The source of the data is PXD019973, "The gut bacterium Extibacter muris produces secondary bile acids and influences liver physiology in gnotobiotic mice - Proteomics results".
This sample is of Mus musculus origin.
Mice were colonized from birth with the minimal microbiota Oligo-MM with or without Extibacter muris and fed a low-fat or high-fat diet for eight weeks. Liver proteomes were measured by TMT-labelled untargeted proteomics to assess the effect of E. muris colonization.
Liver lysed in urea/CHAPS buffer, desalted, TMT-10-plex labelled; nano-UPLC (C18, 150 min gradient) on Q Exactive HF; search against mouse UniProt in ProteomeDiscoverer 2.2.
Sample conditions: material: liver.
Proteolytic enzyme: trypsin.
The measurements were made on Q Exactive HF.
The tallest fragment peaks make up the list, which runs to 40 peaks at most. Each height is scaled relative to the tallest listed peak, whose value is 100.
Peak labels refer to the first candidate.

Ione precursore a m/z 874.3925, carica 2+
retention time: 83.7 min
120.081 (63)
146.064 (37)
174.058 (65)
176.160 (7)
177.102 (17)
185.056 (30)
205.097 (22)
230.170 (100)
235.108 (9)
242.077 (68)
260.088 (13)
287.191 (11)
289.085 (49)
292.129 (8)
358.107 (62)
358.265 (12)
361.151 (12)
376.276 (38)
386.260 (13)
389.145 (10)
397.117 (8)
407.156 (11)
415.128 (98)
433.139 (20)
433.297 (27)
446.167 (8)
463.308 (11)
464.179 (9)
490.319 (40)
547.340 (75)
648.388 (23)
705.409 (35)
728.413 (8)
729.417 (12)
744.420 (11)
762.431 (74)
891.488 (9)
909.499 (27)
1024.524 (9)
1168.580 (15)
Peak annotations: 376.28: y1, 433.30: y2, 490.32: y3, 547.34: y4, 648.39: y5, 705.41: y6, 762.43: y7, 909.50: y8, 1024.52: y9, 1168.58: y11, 174.06: b1, 289.09: b2, 433.14: b4, 358.27: y1-H2O, 744.42: y7-H2O, 891.49: y8-H2O, 358.11: b3-H2O, 415.13: b4-H2O, 146.06: a1, 177.10: internal-GF-CO, 205.10: internal-GF, 242.08: internal-DSG-H2O, 260.09: internal-DSG, 292.13: internal-SGF, 407.16: internal-DSGF, 120.08: Imm-F, 230.17: cleaved tag
Top hit: [+42.0106]-MDSGFGSDFGGTGGGK[+229.1629], probability 99%
Monoisotopic mass: 1746.7722 Da | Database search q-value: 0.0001 | Protein match: Mitochondrial import inner membrane translocase subunit Tim13 (Timm13, P62075) | Order taken from the database: S3-G4, G6-S7